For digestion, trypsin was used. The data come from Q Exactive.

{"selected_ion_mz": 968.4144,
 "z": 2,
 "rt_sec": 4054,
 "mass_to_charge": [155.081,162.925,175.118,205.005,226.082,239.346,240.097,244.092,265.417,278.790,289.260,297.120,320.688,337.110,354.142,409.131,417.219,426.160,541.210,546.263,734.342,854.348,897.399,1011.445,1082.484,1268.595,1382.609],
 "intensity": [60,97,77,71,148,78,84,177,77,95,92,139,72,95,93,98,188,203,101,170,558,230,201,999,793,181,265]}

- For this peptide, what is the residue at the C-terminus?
  R, that is, arginine.

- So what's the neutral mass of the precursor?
  Evaluating 2 × (m/z − 1.00728) gives 1934.814 Da.

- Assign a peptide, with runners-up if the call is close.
  (-17.03)-QANEQNWANYSTEQNR (0.99)

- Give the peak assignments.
  155.08 -> a2 | 175.12 -> y1 | 226.08 -> int(NE-18) | 244.09 -> int(NE) | 297.12 -> b3 | 409.13 -> b4-17 | 417.22 -> y3 | 426.16 -> b4 | 546.26 -> y4 | 734.34 -> y6 | 854.35 -> b7 | 897.40 -> y7 | 1011.45 -> y8 | 1082.48 -> y9 | 1382.61 -> y11

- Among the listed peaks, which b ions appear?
  b3, b4 and b7.

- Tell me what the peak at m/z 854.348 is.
  The peak at m/z 854.348 comes from b7, that is, the first 7 residues (QANEQNW), charge 1+.